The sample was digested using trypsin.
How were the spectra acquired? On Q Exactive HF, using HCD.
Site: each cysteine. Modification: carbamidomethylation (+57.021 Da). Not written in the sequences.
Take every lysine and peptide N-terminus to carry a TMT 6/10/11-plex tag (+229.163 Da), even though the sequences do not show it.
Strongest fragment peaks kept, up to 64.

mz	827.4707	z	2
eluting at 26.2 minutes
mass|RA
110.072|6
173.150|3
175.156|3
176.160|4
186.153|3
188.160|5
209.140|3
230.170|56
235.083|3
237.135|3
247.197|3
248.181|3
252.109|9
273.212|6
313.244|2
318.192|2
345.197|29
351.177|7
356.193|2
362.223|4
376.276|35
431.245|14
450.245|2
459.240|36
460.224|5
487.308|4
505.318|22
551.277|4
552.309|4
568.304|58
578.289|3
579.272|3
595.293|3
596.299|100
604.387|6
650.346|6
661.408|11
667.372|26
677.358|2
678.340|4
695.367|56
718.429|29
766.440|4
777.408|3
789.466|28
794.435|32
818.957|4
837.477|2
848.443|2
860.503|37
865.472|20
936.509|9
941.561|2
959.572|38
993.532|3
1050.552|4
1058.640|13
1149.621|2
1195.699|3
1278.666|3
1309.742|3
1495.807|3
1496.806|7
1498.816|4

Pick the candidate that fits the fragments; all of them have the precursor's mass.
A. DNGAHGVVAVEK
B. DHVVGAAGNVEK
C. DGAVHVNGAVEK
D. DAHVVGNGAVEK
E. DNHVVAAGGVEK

DNHVVAAGGVEK, listed as E. Match counts for b and y ions: 10 for A, 10 for B, 8 for C, 8 for D and 22 for E.

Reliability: firm, 99%
Fragment assignments: 110.07 [Imm-H], 209.14 [int HV-CO], 230.17 [intact tag], 237.14 [int HV], 252.11 [int NH], 345.20 [b1], 351.18 [int NHV], 376.28 [y1], 431.25 [a2], 450.25 [int NHVV], 459.24 [b2], 487.31 [y2-H2O], 505.32 [y2], 568.30 [a3], 578.29 [b3-H2O], 579.27 [b3-NH3], 596.30 [b3], 604.39 [y3], 661.41 [y4], 667.37 [a4], 677.36 [b4-H2O], 678.34 [b4-NH3], 695.37 [b4], 718.43 [y5], 766.44 [a5], 777.41 [b5-NH3], 789.47 [y6], 794.44 [b5], 818.96 [precursor-NH3++], 837.48 [a6], 848.44 [b6-NH3], 860.50 [y7], 865.47 [b6], 936.51 [b7], 941.56 [y8-H2O], 959.57 [y8], 993.53 [b8], 1050.55 [b9], 1058.64 [y9], 1149.62 [b10], 1195.70 [y10], 1278.67 [b11], 1309.74 [y11]